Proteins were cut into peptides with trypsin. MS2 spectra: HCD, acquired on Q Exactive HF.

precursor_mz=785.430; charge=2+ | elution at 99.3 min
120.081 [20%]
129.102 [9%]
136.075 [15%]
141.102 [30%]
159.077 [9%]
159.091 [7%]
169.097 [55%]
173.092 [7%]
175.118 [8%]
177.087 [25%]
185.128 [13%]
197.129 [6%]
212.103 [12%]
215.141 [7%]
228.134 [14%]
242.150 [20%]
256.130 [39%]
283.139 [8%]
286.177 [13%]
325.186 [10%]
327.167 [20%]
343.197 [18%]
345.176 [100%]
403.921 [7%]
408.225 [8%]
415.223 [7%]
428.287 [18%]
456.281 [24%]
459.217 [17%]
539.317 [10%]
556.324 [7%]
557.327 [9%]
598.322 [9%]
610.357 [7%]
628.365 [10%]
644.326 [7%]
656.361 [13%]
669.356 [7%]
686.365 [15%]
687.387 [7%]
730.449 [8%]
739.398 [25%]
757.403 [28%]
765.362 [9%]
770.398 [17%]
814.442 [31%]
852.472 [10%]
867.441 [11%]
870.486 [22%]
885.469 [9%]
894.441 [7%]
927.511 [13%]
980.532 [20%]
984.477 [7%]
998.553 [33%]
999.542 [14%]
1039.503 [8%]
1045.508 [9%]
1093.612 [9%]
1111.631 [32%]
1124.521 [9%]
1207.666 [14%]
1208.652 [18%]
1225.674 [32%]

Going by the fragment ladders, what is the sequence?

Neutral mass 1568.845 Da (precursor m/z 785.430, 2+).

y ions: C-terminus first, starting mass water plus a proton (19.018):
y2 177.087: +158.069 = a gap, perhaps A + S, or G + T
y4 345.176: +168.089 = a gap, perhaps A + P
y5 459.217: +114.041 = N
Remaining mass between the last y ion and MH+: 1110.64 = a gap of unknown composition

The b ions, taken from the N-terminus, build up from a proton (1.007):
b2 185.128: +184.121 = a gap, perhaps A + L/I
b3 286.177: +101.049 = T
b4 343.197: +57.020 = G
b5 456.281: +113.084 = L/I
b6 557.327: +101.046 = T
b7 628.365: +71.038 = A
b8 757.403: +129.038 = E
b9 870.486: +113.083 = L/I
b10 998.553: +128.067 = Q
b11 1111.631: +113.078 = L/I
b12 1225.674: +114.043 = N

From these steps alone: <gap 184.121>TGLTAELQLN<gap 168.089><gap 158.069>. I and L are not distinguished.

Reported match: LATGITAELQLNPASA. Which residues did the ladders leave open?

The gap of 184.121 is LA, calculated 184.121.
The gap of 168.089 is PA, calculated 168.090.
The gap of 158.069 is SA, calculated 158.069.
The whole peptide comes to 1568.841 Da, against 1568.845 measured.

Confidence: 99%
Fragment annotation: 177.087 y2, 345.176 y4, 459.217 y5, 185.128 b2, 286.177 b3, 343.197 b4, 456.281 b5, 557.327 b6, 628.365 b7, 757.403 b8, 870.486 b9, 998.553 b10, 1111.631 b11, 1225.674 b12, 159.077 y2-H2O, 327.167 y4-H2O, 325.186 b4-H2O, 539.317 b6-H2O, 610.357 b7-H2O, 739.398 b8-H2O, 852.472 b9-H2O, 980.532 b10-H2O, 1093.612 b11-H2O, 1207.666 b12-H2O, 1208.652 b12-NH3, 428.287 a5, 141.102 int PA-CO, 169.097 int PA, 173.092 int AT, 212.103 int NP, 228.134 int LN, 242.150 int LQ, 256.130 int PAS, 283.139 int NPA